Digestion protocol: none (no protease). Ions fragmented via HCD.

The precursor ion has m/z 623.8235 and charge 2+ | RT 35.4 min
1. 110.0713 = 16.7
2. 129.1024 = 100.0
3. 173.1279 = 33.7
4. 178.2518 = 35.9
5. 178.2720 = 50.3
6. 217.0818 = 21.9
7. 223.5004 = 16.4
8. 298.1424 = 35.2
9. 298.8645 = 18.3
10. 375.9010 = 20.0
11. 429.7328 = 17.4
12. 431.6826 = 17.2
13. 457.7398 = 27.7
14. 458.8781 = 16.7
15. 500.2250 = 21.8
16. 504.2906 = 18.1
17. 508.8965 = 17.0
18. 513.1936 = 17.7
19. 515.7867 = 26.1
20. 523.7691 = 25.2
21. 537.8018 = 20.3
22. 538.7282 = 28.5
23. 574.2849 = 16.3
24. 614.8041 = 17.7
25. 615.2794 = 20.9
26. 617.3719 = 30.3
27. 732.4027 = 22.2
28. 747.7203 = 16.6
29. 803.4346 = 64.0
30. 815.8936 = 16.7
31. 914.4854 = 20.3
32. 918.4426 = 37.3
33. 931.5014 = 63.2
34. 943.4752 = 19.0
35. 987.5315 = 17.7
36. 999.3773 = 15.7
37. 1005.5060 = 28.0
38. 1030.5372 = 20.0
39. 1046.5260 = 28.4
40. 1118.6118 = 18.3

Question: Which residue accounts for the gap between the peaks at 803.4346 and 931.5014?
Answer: Subtraction gives 128.0668, which matches the residue mass of glutamine (Q) (128.0586).

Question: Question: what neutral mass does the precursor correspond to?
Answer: The value is 1245.632 Da, the product of (m/z − 1.00728) and 2.

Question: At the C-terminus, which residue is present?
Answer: Arginine, written R.

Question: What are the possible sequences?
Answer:
1. DTVQADLSKNR: 99%

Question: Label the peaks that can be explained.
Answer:
  803.43 y7
  931.50 y8
  298.14 b3-H2O
  617.37 y5
  457.74 y8-NH3^2
  515.79 y9^2
  732.40 y6
  217.08 b2
  914.49 y8-NH3
  504.29 y4

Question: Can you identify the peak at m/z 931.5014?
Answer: Peak at m/z 931.5014, assigned y8: the last 8 residues (QADLSKNR), charge 1+.

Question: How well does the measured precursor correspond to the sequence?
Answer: Calculation gives m/z 623.8229, hence an error of +0.9 ppm.

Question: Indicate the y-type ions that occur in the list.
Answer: y4, y5, y6, y7, y8 and y9.